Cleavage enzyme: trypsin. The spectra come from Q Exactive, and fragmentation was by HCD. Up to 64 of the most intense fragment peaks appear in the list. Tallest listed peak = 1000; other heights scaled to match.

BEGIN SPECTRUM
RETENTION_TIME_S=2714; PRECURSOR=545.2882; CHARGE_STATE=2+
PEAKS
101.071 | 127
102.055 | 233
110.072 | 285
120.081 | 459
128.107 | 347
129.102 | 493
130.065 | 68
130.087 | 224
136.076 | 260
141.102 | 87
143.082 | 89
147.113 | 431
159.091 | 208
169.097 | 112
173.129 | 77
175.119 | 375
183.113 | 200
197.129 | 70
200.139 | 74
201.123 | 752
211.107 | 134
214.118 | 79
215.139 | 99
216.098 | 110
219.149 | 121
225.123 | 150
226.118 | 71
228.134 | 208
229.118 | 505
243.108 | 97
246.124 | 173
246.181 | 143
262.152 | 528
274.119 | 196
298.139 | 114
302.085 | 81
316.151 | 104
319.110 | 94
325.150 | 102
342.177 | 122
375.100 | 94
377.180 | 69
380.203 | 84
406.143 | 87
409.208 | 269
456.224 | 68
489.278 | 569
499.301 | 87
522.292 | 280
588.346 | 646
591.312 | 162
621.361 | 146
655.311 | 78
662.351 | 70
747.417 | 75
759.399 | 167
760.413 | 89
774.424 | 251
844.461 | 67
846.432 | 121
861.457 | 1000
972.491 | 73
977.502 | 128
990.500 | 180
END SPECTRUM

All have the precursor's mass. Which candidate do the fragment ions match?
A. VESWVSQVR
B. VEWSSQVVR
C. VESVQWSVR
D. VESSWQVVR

VESWVSQVR, choice A. b and y ions that find a matching peak: 8 for A, 5 for B, 6 for C and 6 for D.

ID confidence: firm, 99%
Interpreted peaks:
175.119	y1
489.278	y4
588.346	y5
774.424	y6
861.457	y7
990.500	y8
229.118	b2
316.151	b3
972.491	y8-H2O
211.107	b2-H2O
298.139	b3-H2O
201.123	a2
101.071	immonium Q
102.055	immonium E
159.091	immonium W